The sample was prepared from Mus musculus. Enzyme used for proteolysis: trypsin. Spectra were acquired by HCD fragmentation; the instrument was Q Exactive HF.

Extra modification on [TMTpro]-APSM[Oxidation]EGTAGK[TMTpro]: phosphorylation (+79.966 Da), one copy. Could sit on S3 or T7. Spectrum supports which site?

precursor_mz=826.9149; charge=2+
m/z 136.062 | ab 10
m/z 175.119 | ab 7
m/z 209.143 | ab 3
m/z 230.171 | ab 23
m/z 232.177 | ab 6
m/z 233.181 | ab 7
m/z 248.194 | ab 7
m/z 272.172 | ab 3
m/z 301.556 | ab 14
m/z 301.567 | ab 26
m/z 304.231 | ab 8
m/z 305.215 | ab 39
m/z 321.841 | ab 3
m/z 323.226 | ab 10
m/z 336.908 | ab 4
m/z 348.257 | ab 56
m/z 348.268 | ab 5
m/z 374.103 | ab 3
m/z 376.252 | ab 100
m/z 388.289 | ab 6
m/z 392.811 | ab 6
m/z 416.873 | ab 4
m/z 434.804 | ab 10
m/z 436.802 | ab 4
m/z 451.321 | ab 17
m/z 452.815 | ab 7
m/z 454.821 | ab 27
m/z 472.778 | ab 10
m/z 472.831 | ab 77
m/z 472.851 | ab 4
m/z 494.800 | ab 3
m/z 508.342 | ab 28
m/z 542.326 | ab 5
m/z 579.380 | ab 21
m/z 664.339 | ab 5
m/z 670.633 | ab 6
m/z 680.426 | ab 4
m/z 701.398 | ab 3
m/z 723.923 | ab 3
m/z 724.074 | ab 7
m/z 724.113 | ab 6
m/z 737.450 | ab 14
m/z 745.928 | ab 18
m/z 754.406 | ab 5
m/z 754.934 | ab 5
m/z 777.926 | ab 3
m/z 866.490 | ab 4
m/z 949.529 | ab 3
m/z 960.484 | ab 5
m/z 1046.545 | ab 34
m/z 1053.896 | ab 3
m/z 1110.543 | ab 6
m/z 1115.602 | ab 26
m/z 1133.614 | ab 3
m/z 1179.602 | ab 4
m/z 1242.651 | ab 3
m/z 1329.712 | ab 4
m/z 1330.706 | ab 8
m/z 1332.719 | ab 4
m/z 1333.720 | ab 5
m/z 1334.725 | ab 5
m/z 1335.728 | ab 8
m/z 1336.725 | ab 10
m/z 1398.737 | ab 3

The site turns out to be S3: [TMTpro]-APS[Phospho]M[Oxidation]EGTAGK[TMTpro]. A fit to y4 at 680.426, y5 at 737.450 and y6 at 866.490 is obtained with S3 and not with T7.

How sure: 99%
Peaks accounted for: 451.32: y1, 508.34: y2, 579.38: y3, 680.43: y4, 737.45: y5, 866.49: y6, 376.25: b1, 949.53: y7-CH4SO, 1179.60: y9-H3PO4, 542.33: b3-H3PO4, 348.26: a1, 777.93: p-H3PO4^2, 305.22: whole tag